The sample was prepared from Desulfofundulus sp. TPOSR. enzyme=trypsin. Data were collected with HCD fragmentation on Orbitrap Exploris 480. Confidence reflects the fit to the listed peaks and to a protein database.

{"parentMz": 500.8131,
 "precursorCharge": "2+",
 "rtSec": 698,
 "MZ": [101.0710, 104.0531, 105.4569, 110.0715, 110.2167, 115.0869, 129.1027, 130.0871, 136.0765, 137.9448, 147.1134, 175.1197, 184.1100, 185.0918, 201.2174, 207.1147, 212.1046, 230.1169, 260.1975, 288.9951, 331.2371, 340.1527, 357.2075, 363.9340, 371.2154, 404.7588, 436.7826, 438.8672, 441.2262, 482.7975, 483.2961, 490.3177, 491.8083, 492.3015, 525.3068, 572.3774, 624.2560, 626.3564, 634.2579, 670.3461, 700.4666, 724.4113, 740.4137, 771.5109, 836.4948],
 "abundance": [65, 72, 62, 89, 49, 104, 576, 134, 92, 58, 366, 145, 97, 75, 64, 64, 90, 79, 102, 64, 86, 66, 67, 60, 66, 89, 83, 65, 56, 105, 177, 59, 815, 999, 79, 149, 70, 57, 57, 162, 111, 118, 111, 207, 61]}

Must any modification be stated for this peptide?
No.

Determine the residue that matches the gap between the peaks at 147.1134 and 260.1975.
The gap amounts to 113.0841; the matching residue is leucine or isoleucine (L/I) at residue mass 113.0841.

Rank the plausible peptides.
QTAKLQALK - confident, 99%

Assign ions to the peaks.
a1 101.07, y1-H2O 129.10, y1-NH3 130.09, y1 147.11, b2-H2O 212.10, b2 230.12, y2 260.20, y3 331.24, b7++ 371.22, y8++ 436.78, prec-H2O++ 491.81, prec-NH3++ 492.30, b5-NH3 525.31, y5 572.38, y6 700.47, y7 771.51, b8-H2O 836.49

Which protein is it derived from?
methylmalonyl-CoA mutase (SAMN02745219_00420, A0A1M6BJS7, Desulfofundulus thermosubterraneus), residues 489 to 497.

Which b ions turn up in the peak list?
b2 and b7.

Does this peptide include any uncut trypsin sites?
1, located after K4.

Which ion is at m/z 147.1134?
m/z 147.1134 represents y1, namely the last residue (K), charge 1+.